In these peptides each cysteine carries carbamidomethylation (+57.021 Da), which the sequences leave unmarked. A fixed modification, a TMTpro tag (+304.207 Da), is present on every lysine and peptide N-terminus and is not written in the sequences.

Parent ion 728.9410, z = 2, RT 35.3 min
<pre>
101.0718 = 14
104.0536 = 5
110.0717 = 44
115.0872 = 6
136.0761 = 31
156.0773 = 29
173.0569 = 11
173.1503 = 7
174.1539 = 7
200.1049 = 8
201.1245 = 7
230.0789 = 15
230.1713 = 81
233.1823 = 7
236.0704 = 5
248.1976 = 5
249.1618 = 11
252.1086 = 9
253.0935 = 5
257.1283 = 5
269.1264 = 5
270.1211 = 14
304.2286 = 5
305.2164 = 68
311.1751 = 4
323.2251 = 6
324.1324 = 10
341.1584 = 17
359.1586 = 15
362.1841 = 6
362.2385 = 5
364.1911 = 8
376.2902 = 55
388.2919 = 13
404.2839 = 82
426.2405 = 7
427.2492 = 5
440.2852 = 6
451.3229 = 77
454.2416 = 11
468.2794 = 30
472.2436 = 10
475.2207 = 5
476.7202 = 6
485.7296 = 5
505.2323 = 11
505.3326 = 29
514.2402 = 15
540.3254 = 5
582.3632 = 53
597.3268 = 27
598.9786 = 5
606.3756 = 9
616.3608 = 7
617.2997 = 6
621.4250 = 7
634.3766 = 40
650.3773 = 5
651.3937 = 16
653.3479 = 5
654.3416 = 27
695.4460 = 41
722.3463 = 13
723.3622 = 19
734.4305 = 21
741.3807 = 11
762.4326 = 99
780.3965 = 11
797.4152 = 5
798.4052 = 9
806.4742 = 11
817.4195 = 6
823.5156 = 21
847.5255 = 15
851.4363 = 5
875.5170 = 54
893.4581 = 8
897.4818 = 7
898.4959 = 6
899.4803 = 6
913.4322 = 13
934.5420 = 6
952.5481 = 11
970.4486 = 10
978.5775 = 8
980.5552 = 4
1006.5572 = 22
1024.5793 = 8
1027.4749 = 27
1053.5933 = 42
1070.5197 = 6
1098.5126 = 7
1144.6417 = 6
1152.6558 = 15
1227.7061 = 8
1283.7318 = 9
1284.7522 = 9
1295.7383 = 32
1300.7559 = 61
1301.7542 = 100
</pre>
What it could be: {"VTEQLMK": "high"}
Chemical formula: C52[13C]14H115N11[15N]4O18S | Precursor error: +4.0 ppm | Protein match: Signal-induced proliferation-associated 1-like protein 1 (Sipa1l1, Q8C0T5) | Position in protein: 595-601 | Protein's organism: Mus musculus | Precursor neutral mass: 1455.867 Da
What each peak is:
- immonium Q, 101.0718
- immonium M, 104.0536
- tag ion, 305.2164
- TEQ internal, 359.1586
- a1, 376.2902
- b1, 404.2839
- y1, 451.3229
- TEQL internal, 472.2436
- b2, 505.3326
- y2, 582.3632
- a3, 606.3756
- b3-H2O, 616.3608
- b3, 634.3766
- y3, 695.4460
- b4, 762.4326
- y4-NH3, 806.4742
- a5, 847.5255
- b5, 875.5170
- y5-H2O, 934.5420
- y5, 952.5481
- b6, 1006.5572
- y6, 1053.5933

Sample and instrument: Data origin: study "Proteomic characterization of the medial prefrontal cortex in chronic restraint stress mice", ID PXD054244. Organism(s): Mus musculus. Sample conditions: material: medial prefrontal cortex. Digestion was done with trypsin. Source instrument: Orbitrap Fusion Lumos.